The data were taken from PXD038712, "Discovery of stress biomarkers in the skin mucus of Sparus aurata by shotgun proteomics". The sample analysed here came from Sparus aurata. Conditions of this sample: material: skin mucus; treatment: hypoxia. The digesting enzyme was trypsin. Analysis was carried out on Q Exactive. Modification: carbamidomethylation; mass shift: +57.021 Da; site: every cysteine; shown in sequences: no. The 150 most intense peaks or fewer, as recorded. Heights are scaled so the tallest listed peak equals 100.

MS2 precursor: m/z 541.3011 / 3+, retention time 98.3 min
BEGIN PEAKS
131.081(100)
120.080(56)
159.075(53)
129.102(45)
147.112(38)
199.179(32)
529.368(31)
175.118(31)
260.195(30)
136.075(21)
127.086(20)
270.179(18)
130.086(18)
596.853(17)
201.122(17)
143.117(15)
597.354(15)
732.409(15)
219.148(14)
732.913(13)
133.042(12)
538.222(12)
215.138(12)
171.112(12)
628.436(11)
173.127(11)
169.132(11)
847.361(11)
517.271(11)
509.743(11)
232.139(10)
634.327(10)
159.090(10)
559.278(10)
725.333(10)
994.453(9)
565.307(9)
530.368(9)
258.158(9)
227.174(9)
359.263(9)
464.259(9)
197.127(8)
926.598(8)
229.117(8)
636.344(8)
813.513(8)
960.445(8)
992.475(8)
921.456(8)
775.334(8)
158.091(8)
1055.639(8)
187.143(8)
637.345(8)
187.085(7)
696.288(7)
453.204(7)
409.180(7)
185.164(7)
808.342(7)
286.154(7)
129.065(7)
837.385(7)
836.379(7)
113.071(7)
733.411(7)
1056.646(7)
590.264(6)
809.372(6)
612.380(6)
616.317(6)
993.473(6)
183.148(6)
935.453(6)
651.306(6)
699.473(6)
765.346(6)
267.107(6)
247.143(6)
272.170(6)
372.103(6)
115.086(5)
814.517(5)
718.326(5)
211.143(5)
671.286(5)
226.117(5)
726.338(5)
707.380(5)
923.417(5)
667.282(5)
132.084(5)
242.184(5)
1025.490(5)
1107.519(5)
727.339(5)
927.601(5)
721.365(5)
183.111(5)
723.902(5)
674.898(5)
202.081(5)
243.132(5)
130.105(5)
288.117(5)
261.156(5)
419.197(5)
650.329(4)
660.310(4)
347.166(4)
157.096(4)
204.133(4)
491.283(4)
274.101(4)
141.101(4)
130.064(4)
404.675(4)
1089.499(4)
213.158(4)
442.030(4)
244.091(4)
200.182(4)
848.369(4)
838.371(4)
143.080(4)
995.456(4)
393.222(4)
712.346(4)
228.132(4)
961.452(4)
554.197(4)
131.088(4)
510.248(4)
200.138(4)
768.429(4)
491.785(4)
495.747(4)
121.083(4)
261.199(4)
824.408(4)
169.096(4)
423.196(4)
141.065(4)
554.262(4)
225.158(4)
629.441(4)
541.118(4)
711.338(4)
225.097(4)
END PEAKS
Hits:
- SADGVHEINAVGLVLK [near certain, 99%]
Modifications: none; Elemental formula: C71H120N20O23; Explained intensity: 41%; Bonds covered: 12 of 15; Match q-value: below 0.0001; Protein match: Septin-type G domain-containing protein (LOC115592721, A0A671VMV8); Residues: 190-205; Species: Sparus aurata; Observed mass: 1620.881 Da
Annotated peaks: 147.112: y1 | 260.195: y2 | 359.263: y3 | 529.368: y5 | 628.436: y6 | 699.473: y7 | 813.513: y8 | 926.598: y9 | 1055.639: y10 | 596.853: y11++ | 674.898: y13++ | 732.409: y14++ | 159.075: b2 | 274.101: b3 | 696.288: b7 | 809.372: b8 | 923.417: b9 | 994.453: b10 | 129.102: y1-H2O | 130.086: y1-NH3 | 242.184: y2-H2O | 723.902: y14-NH3++ | 141.065: b2-H2O | 453.204: b9-H2O++ | 131.081: a2 | 228.132: internal AVG | 244.091: internal ADG | 270.179: internal VGL | 409.180: internal DGVH | 423.196: internal GVHE | 130.105: y1-H2O iso1 | 131.088: y1-NH3 iso1 | 132.084: a2 iso1 | 261.199: y2 iso1 | 530.368: y5 iso1 | 597.354: y11++ iso1 | 629.441: y6 iso1 | 732.913: y14++ iso1 | 733.411: y14++ iso2 | 814.517: y8 iso1 | 927.601: y9 iso1 | 995.456: b10 iso1 | 1056.646: y10 iso1